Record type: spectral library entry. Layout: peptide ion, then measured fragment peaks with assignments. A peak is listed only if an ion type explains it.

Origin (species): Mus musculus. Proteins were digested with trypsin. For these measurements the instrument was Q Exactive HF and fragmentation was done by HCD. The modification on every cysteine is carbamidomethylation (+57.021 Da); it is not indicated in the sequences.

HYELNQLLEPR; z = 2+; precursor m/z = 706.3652
136.075:188 [immonium Y]
158.092:30 [y1-NH3]
175.118:215 [y1]
200.139:35 [internal LN-CO]
228.135:35 [internal LN]
255.145:165 [y2-NH3]
272.171:979 [y2]
273.133:1000 [a2]
293.113:41 [internal YE]
301.128:875 [b2]
401.213:87 [y3]
412.159:373 [b3-H2O]
430.172:139 [b3]
514.295:80 [y4]
543.253:39 [b4]
627.381:96 [y5]
657.291:30 [b5]
755.435:75 [y6]
869.480:240 [y7]
898.431:43 [b7]
982.565:281 [y8]
1011.520:33 [b8]
1093.587:38 [y9-H2O]
1094.576:43 [y9-NH3]
1111.604:716 [y9]
1274.670:553 [y10]
Certainty: almost certain

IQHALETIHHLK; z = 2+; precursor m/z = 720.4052
129.102:457 [y1-H2O]
147.112:297 [y1]
209.102:875 [internal HA]
242.149:391 [b2]
251.149:267 [internal IH]
260.197:259 [y2]
379.207:1000 [b3]
397.254:914 [y3]
534.319:323 [y4]
599.837:484 [y10^2]
990.557:509 [y8]
1061.615:484 [y9]
1198.659:391 [y10]
Certainty: almost certain

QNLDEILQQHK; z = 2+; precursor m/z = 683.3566
129.102:1000 [y1-H2O]
130.086:264 [y1-NH3]
147.112:417 [y1]
225.097:448 [b2-H2O]
226.081:490 [b2-NH3]
243.107:545 [b2]
266.159:322 [y2-H2O]
284.171:660 [y2]
338.179:167 [b3-H2O]
339.164:340 [b3-NH3]
358.161:306 [internal LDE]
394.218:197 [y3-H2O]
395.202:192 [y3-NH3]
412.227:193 [y3]
453.209:202 [b4-H2O]
454.188:413 [b4-NH3]
522.273:172 [y4-H2O]
523.259:227 [y4-NH3]
540.286:326 [y4]
583.232:230 [b5-NH3]
653.371:692 [y5]
674.352:310 [parent-H2O^2]
766.457:461 [y6]
895.492:352 [y7]
1010.518:599 [y8]
1123.598:324 [y9]
Certainty: almost certain

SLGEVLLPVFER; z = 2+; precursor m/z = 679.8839
120.081:124 [immonium F]
159.075:48 [internal GE-CO]
169.133:45 [internal PV-CO]
171.112:34 [internal LG]
173.128:968 [a2]
175.118:224 [y1]
183.112:30 [b2-H2O]
183.149:112 [internal LP-CO]
187.070:236 [internal GE]
197.127:49 [internal PV]
199.180:66 [internal LL-CO]
201.123:421 [b2]
211.143:99 [internal LP]
213.159:53 [internal VL]
227.175:56 [internal LL]
229.118:71 [internal EV]
240.133:54 [b3-H2O]
258.144:282 [b3]
277.116:31 [internal FE]
286.138:226 [internal GEV]
287.137:31 [y2-NH3]
300.155:79 [internal LGE]
310.211:33 [internal LPV]
359.190:86 [a4]
369.175:102 [b4-H2O]
387.185:191 [b4]
399.222:86 [internal LGEV]
434.202:48 [y3-NH3]
458.258:65 [a5]
468.241:90 [b5-H2O]
473.234:36 [internal PVFE]
486.252:82 [b5]
581.324:45 [b6-H2O]
630.321:98 [y5-NH3]
647.348:1000 [y5]
743.404:40 [y6-NH3]
760.431:478 [y6]
873.515:792 [y7]
972.583:425 [y8]
1101.630:74 [y9]
1158.646:496 [y10]
Certainty: almost certain